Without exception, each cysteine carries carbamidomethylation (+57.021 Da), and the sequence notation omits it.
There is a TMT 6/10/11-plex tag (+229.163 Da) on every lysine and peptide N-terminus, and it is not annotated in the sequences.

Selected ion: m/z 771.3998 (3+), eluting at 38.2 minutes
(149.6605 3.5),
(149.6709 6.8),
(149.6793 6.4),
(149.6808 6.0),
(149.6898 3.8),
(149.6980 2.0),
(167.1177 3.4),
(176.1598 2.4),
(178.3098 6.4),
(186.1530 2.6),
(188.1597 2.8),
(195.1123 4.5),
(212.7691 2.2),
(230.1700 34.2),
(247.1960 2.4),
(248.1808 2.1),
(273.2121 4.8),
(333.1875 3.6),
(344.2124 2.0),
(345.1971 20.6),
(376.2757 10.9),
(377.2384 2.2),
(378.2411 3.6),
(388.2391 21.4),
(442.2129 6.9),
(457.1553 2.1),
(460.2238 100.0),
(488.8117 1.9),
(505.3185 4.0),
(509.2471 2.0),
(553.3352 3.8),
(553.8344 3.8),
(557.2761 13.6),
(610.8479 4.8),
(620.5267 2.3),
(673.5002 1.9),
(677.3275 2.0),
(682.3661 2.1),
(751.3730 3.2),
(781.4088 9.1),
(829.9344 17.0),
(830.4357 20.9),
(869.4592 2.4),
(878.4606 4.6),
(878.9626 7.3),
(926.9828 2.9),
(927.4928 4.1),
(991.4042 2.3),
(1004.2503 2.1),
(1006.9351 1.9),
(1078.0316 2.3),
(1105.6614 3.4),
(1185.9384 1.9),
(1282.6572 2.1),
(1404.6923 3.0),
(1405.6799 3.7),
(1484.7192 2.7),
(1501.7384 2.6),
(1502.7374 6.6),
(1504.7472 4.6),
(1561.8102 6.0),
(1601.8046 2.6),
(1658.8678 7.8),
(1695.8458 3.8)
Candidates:
1. DDPPPPEDDENKEK (0.99)
PTMs: only the fixed ones; Precursor mass error: -0.5 ppm; Cleavages seen: 10 of 13; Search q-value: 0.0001; Species: Mus musculus; Observed mass: 2311.178 Da; Residues whose order the peaks leave open: P6-D8, N11-K12
What each peak is: internal PP-CO (167.1177); internal PP (195.1123); cleaved tag (230.1700); b1 (345.1971); y1 (376.2757); b2-H2O (442.2129); internal PEDD (457.1553); b2 (460.2238); y4++ (488.8117); y2 (505.3185); y5++ (553.3352); y5++ isotope (553.8344); b3 (557.2761); y6++ (610.8479); y9++ (781.4088); y10++ (829.9344); y10++ isotope (830.4357); y11-H2O++ (869.4592); y11++ (878.4606); y11++ isotope (878.9626); y12++ (926.9828); y12++ isotope (927.4928); y5 (1105.6614); y9 (1561.8102); y10 (1658.8678)

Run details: Source organism: Mus musculus. The sample: material: jejunal tissue. Peptides were produced with trypsin as the protease. Data were collected with HCD fragmentation on Orbitrap Fusion Lumos.